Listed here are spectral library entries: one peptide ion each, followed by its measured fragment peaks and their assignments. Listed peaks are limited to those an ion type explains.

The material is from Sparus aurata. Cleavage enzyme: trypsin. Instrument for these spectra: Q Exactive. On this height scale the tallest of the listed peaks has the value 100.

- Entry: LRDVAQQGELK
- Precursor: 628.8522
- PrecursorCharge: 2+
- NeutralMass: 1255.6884
101.071: 27.2 (imm. Q)
102.055: 26.9 (imm. E)
129.102: 100.0 (y1-18)
130.086: 51.2 (y1-17)
147.113: 80.6 (y1)
242.186: 12.0 (y2-18)
253.166: 10.0 (b2-17)
260.196: 41.3 (y2)
555.326: 18.9 (b5)
620.339: 12.1 (precursor-17^2)
683.382: 25.8 (b6)
702.370: 10.9 (y6)
811.441: 18.4 (b7)
868.459: 20.1 (b8)
969.513: 11.1 (a9)
970.511: 12.9 (a9 M+1)
997.505: 70.5 (b9)
1110.585: 14.6 (b10)
How sure: confident, 99%